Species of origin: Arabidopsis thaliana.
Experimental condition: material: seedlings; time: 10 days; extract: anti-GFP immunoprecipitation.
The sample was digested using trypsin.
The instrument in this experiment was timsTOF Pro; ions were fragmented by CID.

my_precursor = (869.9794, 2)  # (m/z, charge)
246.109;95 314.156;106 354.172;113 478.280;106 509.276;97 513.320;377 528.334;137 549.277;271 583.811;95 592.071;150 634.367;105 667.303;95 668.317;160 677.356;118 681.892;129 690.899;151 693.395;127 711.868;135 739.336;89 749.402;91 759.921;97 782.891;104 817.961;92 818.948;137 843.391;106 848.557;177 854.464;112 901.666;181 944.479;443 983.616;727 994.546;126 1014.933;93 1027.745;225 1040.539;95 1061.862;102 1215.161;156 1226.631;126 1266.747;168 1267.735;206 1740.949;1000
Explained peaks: 246.109 b2 | 513.320 y5 | 667.303 b6-H2O | 681.892 y13-H2O²⁺ | 690.899 y13²⁺ | 739.336 b7-NH3 | 983.616 y9 | 1226.631 b11 | 1266.747 y12
Best hit: (cam)-STLNPDAPLFIPAAVR
Certainty: 40%
Close rivals: n/a